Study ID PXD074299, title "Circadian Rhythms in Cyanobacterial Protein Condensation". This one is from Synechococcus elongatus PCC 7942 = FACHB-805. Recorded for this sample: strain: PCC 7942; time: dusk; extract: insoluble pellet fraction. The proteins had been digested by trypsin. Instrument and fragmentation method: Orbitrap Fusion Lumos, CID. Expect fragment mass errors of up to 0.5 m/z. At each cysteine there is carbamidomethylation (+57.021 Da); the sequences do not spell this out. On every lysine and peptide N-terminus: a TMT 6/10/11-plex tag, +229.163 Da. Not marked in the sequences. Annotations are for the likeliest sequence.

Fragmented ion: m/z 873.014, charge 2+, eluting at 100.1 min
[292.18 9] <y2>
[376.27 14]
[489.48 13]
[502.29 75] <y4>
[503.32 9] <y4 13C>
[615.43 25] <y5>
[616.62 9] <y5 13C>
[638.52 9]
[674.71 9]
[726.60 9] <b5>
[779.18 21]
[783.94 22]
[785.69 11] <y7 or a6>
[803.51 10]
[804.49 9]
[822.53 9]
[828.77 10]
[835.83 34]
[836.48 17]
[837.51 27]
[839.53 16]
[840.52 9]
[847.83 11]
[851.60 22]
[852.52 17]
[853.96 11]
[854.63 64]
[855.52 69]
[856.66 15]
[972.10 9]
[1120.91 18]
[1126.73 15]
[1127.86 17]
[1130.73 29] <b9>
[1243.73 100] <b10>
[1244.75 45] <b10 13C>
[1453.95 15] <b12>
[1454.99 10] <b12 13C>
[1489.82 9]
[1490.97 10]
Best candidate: LLAAQSFGLLPILC
Probability: 80%
Neutral mass: 1744.013 Da